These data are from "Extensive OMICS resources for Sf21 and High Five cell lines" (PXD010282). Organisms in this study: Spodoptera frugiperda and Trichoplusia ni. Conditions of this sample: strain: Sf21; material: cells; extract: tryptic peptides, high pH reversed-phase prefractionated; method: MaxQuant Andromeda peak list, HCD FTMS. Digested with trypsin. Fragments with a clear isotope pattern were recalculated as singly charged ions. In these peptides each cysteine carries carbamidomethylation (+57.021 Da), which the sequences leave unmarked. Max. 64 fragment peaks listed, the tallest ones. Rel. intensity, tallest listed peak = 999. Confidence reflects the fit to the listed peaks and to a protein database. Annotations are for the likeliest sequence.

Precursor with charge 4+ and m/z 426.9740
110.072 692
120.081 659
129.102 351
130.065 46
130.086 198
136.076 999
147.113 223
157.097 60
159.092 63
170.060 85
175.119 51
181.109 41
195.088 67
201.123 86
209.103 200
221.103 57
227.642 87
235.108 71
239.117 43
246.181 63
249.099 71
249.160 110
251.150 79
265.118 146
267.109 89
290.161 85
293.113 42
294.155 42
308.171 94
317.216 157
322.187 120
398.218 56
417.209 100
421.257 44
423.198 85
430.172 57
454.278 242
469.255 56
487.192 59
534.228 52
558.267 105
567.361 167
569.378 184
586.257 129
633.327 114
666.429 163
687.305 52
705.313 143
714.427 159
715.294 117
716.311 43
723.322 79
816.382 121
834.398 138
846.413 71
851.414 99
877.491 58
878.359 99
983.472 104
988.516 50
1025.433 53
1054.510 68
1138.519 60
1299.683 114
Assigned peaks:
* 147.113 = y1 +K
* 246.181 = y2 +V
* 317.216 = y3 +A
* 454.278 = y4 +H
* 227.642 = y4^2
* 567.361 = y5 +L
* 714.427 = y6 +F
* 877.491 = y7 +Y
* 1299.683 = y11
* 1138.519 = b9
* 129.102 = y1-H2O
* 130.086 = y1-NH3
* 988.516 = y8-H2O
* 249.160 = a2
* 157.097 = GV internal
* 181.109 = HA-CO internal
* 195.088 = HG internal
* 209.103 = HA internal
* 249.099 = EH-H2O internal
* 251.150 = LH internal
* 265.118 = YE-CO internal
* 267.109 = EH internal
* 293.113 = YE internal
* 294.155 = HGV internal
* 308.171 = HAV internal
* 322.187 = LHA internal
* 398.218 = FLH internal
* 421.257 = LHAV internal
* 423.198 = EHGV internal
* 430.172 = YEH internal
* 469.255 = FLHA internal
* 487.192 = YEHG internal
* 110.072 = immonium H
* 120.081 = immonium F
* 136.076 = immonium Y
Best hit: LYEHGVEYFLHAVK (confidence 0.99)
PTMs: none | Elemental formula: C82H117N19O21 | Theoretical neutral mass: 1703.8671 Da | Matched intensity: 69% | Backbone bonds with an ion: 8 of 13 | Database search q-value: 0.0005 | Neutral mass: 1703.867 Da | Order not shown by the fragments: L1-E3, H4-E7